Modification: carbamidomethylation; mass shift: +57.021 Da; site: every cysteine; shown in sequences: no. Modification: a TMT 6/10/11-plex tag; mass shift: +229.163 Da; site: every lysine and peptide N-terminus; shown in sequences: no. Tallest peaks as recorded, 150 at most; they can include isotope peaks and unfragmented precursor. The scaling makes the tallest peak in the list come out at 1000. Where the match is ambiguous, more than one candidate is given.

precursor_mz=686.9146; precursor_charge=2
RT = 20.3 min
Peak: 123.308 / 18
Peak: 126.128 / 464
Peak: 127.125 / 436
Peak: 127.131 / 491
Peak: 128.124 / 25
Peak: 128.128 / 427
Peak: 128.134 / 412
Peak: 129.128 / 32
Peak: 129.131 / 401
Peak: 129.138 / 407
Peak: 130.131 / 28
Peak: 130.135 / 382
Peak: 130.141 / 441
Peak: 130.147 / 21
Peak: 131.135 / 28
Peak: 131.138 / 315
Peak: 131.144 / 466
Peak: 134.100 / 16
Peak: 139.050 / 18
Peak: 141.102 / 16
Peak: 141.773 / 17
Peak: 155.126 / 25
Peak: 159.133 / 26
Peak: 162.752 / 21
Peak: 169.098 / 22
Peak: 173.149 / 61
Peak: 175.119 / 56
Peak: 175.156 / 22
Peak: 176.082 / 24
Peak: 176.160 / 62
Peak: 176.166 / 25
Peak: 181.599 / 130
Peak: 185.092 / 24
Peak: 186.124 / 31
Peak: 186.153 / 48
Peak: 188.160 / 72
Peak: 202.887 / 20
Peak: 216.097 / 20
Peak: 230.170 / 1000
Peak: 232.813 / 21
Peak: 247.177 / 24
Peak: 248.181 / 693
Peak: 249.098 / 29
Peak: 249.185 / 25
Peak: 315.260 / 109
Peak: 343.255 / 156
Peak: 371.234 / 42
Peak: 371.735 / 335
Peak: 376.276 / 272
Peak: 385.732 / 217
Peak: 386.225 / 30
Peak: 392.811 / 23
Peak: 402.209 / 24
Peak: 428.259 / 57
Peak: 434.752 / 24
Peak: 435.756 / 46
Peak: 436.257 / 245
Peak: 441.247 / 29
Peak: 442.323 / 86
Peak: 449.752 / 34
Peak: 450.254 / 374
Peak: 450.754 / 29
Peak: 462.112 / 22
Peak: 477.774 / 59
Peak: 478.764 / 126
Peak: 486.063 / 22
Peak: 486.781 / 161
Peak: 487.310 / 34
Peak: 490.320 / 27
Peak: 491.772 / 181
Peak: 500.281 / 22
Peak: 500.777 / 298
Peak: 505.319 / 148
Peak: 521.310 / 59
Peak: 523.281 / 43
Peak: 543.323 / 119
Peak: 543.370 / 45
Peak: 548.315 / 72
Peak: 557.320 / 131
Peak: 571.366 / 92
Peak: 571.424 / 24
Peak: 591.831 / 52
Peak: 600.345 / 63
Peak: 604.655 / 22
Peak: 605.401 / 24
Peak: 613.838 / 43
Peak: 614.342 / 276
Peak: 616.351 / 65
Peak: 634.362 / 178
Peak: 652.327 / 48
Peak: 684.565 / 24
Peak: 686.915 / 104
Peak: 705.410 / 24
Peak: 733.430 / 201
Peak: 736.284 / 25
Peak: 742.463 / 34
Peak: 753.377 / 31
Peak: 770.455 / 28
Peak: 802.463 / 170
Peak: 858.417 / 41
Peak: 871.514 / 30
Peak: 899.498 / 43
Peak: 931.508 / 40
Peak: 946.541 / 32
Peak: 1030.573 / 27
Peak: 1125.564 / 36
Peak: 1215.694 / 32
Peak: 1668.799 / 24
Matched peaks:
mz,ion
376.276,y1 +K
490.320,y2 +N
705.410,y4 +SQ
802.463,y5 +P
931.508,y6 +E
1030.573,y7 +V
343.255,b1 +I
442.323,b2 +V
571.366,b3 +E
315.260,a1
543.370,a3
686.915,p++
230.170,intact tag
126.128,reporter ion
127.125,reporter ion
127.131,reporter ion
128.124,reporter ion
128.128,reporter ion
128.134,reporter ion
129.128,reporter ion
129.131,reporter ion
129.138,reporter ion
130.131,reporter ion
130.135,reporter ion
130.141,reporter ion
130.147,reporter ion
131.135,reporter ion
131.138,reporter ion
131.144,reporter ion
Rank 1: IVEPSQNK
Match probability: 0.90
Modifications: only the fixed ones; Monoisotopic mass: 1371.8128 Da; Bonds covered: 6 of 7; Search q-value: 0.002; Taxon: Rattus norvegicus; Order taken from the database: S5-Q6

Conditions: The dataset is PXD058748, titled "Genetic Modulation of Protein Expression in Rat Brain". Source organism: Rattus norvegicus. The sample: material: whole brain. Proteins were proteolysed with trypsin. Which instrument and fragmentation? Orbitrap Fusion and HCD.